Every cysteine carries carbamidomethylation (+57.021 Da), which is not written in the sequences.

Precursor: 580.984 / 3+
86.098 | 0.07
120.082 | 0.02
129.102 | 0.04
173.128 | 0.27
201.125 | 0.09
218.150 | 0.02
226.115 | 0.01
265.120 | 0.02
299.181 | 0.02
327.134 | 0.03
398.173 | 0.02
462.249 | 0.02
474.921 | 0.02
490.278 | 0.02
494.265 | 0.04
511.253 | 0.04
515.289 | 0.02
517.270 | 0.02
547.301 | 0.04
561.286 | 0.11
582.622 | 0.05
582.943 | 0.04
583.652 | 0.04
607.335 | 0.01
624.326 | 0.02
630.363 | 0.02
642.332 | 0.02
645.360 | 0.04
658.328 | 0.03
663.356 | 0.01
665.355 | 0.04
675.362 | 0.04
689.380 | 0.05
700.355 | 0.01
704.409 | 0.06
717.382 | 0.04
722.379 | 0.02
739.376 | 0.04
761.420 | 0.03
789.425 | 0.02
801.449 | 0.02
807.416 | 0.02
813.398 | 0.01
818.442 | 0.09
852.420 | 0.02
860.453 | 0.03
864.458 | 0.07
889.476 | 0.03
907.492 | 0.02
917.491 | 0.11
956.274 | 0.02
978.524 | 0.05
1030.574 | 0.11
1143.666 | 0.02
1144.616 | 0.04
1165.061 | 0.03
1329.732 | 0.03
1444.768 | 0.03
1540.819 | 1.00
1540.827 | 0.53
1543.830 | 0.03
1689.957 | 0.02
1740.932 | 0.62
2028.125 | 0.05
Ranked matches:
1) SLPNDALIDIKVDEAK (prob. 0.99)
Chemical formula: C76H129N19O27; Theoretical neutral mass: 1739.9305 Da; Matched intensity: 60%; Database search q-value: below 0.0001; Species: Pseudomonas fluorescens; Precursor neutral mass: 1739.930 Da
Peak annotations: 1540.819 is y14; 1740.932 is prec; 173.128 is a2; 1030.574 is y9; 561.286 is y5; 917.491 is y8; 201.125 is b2; 818.442 is y15-H2O++; 86.098 is imm L/I; 689.380 is y6; 665.355 is y12++; 511.253 is internal PNDAL; 129.102 is y1-H2O; 1329.732 is y12; 218.150 is y2; 722.379 is y13++; 1143.666 is y10; 807.416 is b8-NH3

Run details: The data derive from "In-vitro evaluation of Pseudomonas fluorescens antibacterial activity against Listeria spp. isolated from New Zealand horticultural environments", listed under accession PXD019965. The sample is from Pseudomonas fluorescens. Pseudomonas fluorescens isolates from an apple packhouse that inhibit Listeria on solid media were profiled by whole-cell lysate proteomics to compare secretion system proteins, especially the type VI secretion system, among strains. Four strains were analysed. Recorded for this sample: material: cells; medium: BHI broth; time: 24 h growth; extract: whole-cell lysate, tryptic digest. Peptides were produced with trypsin as the protease. Source instrument: TripleTOF 6600.